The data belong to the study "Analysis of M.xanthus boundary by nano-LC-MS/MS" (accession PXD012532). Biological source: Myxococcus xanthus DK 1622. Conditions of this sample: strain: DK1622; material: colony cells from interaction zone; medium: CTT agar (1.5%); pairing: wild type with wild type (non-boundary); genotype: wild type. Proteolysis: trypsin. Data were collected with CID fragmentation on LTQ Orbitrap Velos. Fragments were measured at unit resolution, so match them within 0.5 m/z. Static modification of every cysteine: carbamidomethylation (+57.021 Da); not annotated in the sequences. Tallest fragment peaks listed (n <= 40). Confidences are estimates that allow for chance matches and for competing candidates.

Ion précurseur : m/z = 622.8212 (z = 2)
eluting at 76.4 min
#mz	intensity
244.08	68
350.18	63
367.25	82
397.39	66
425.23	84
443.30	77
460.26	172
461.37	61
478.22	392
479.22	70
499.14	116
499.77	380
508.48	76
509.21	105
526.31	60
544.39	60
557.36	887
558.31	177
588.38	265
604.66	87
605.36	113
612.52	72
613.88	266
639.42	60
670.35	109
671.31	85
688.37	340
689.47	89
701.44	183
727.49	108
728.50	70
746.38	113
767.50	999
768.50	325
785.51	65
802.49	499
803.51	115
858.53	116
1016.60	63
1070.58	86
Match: FSDQPIPWVR
Assignment confidence: 99%
Not ruled out: none
Formula: C59H85N15O15 | Monoisotopic mass: 1243.6350 Da | Precursor mass error: -5.7 ppm | Share of listed intensity explained: 57% | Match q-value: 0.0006 | Protein: Cytochrome c (MXAN_6078, Q1CZG0) | Peptide ends: one end was not made by the enzyme
Explained peaks: b3 = 350.18, y3-NH3 = 443.30, y3 or b4-H2O = 460.26, b4 = 478.22, b4 M+1 = 479.22, y4 = 557.36, y4 M+1 = 558.31, p-H2O²⁺ = 613.88, y5 or b6-H2O = 670.35, b6 = 688.37, b6 M+1 = 689.47, y6 = 767.50, y6 M+1 = 768.50, b7 = 785.51, b9 = 1070.58